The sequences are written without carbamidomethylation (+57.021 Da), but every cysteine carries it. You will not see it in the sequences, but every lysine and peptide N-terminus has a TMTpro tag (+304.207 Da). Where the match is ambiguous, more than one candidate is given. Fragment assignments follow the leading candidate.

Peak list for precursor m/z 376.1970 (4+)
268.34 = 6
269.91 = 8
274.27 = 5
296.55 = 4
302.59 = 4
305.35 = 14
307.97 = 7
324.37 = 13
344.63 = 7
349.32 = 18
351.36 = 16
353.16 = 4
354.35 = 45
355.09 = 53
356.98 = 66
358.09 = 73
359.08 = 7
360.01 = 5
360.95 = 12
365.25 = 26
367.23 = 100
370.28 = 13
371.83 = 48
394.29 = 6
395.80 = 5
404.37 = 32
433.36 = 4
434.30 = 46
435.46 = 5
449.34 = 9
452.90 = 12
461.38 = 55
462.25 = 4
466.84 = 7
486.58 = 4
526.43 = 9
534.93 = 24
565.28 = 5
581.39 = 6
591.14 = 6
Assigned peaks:
y_2 +VR: 274.27
y_5²⁺ +HHV: 324.37
y_6²⁺ +C: 404.37
y_6³⁺: 269.91
y_7²⁺ +N: 461.38
y_8²⁺ +F: 534.93
y_8³⁺: 356.98
b_1 +E: 434.30
b_2 +F: 581.39
b_6²⁺: 565.28
p-H2O⁴⁺: 371.83
b_1 13C: 435.46
Peptide candidates:
1. EFNCHHVVR (90%)
Chemical formula: C59[13C]7H101N19[15N]2O17S
Error: +0.6 ppm
Intensity explained: 40%
Backbone bonds with an ion: 6 of 8
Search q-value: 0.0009
Protein match: Insulin-like growth factor 1 receptor (IGF1R, P08069)
Protein positions: 1056-1064
Protein's organism: Homo sapiens
Neutral mass: 1500.759 Da
Residues whose order the peaks leave open: V8-R9

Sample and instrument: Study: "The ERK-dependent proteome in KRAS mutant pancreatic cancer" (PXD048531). Taxon: Homo sapiens. Proteolysis: trypsin. Recorded with CID fragmentation (instrument: Orbitrap Fusion Lumos). Fragments were measured at unit resolution, so match them within 0.5 m/z.